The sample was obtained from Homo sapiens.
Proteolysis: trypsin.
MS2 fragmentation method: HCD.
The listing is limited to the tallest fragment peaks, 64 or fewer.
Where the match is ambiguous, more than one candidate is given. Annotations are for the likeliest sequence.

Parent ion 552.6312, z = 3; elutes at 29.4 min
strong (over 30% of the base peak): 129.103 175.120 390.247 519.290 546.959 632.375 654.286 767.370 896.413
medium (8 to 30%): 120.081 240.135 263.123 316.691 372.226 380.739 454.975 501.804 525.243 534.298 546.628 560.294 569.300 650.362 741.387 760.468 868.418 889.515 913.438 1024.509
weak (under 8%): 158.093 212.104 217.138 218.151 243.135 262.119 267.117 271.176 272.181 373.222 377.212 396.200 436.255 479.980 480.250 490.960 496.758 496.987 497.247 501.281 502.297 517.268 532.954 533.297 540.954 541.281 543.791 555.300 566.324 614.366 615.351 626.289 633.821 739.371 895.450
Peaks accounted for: 175.120 (y1), 390.247 (y3), 519.290 (y4), 632.375 (y5), 316.691 (y5^2), 760.468 (y6), 380.739 (y6^2), 889.515 (y7), 501.804 (y8^2), 566.324 (y9^2), 396.200 (b3), 525.243 (b4), 263.123 (b4^2), 654.286 (b5), 767.370 (b6), 896.413 (b7), 1024.509 (b8), 569.300 (b9^2), 633.821 (b10^2), 741.387 (b12^2), 158.093 (y1-17), 373.222 (y3-17), 501.281 (y4-18), 614.366 (y5-18), 615.351 (y5-17), 372.226 (y6-17^2), 436.255 (y7-18^2), 560.294 (b9-18^2), 212.104 (a2), 497.247 (a4), 626.289 (a5), 739.371 (a6), 868.418 (a7), 546.628 (precursor-18^3), 546.959 (precursor-17^3), 243.135 (internal EL)
Putative peptide: [Gln->pyro-Glu]-QQREELEKLESKR (high)
Calculated monoisotopic mass: 1654.8638 Da | Precursor error: +4.8 ppm | Bond coverage: 9 of 12 | Protein match: Kinesin-like protein KIF16B (KIF16B, Q96L93) | Location: 601-613 | Organism: Homo sapiens | Neutral mass: 1654.872 Da